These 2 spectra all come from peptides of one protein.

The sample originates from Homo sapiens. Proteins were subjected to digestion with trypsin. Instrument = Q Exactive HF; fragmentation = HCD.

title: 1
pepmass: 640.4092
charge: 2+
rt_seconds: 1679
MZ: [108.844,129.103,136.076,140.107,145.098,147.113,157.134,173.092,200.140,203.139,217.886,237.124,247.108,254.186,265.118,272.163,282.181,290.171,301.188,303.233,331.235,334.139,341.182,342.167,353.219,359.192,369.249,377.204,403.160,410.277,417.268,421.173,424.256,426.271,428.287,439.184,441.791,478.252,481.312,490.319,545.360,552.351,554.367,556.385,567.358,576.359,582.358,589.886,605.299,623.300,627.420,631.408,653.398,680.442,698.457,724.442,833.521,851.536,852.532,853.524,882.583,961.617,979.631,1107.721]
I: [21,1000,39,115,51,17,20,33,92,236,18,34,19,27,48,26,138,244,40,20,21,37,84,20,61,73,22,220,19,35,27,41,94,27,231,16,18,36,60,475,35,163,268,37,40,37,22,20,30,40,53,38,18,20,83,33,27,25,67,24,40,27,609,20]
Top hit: TAKPK[+56.0262]AAKPK[+56.0262]K - 0.90
Annotation:
129.103,y1-H2O
145.098,a2
147.113,y1
173.092,b2
301.188,b3
331.235,y2
353.219,int PK[+56.0262]A
410.277,y3-H2O
424.256,int PK[+56.0262]AA
428.287,y3
441.791,y7(2+)
481.312,int AKPK[+56.0262]
490.319,y8(2+)
552.351,int PK[+56.0262]AAK
554.367,y9(2+)
556.385,y4
567.358,b10(2+)
582.358,b5
589.886,y10(2+)
627.420,y5
631.408,prec-H2O(2+)
653.398,b6
698.457,y6
724.442,b7
852.532,b8
882.583,y7
979.631,y8
1107.721,y9

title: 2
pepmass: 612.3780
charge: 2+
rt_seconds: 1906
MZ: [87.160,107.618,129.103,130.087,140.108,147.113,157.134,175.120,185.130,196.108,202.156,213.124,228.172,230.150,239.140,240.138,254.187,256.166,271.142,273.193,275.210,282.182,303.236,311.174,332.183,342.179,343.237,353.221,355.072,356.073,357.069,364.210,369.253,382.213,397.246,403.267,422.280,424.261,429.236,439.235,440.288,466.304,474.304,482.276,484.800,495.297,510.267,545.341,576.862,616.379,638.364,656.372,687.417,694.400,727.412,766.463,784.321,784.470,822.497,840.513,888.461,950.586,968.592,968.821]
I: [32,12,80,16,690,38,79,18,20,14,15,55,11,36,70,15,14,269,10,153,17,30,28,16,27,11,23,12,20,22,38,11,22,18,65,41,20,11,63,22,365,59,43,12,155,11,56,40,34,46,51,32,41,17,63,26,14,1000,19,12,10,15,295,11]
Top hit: AK[+56.0262]K[+56.0262]PAAAAGAKK - 0.90
Annotation:
129.103,y1-H2O
130.087,y1-NH3
147.113,y1
228.172,a2
239.140,b2-NH3
254.187,int K[+56.0262]P-CO
256.166,b2
271.142,int AAAG
275.210,y2
282.182,int K[+56.0262]P
311.174,int PAAA
353.221,int K[+56.0262]PA
369.253,int K[+56.0262]K[+56.0262]
382.213,int PAAAA
403.267,y4
422.280,b3-H2O
439.235,int PAAAAG
440.288,b3
466.304,int K[+56.0262]K[+56.0262]P
474.304,y5
484.800,y10(2+)
545.341,y6
576.862,y11(2+)
616.379,y7
687.417,y8
784.470,y9
968.592,y10

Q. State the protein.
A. Histone H1.4 (H1-4, P10412).

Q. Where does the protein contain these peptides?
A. AKKPAAAAGAKK (158-169), TAKPKAAKPKK (203-213).

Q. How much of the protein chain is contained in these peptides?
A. Together they cover 23 out of 219 residues (11%).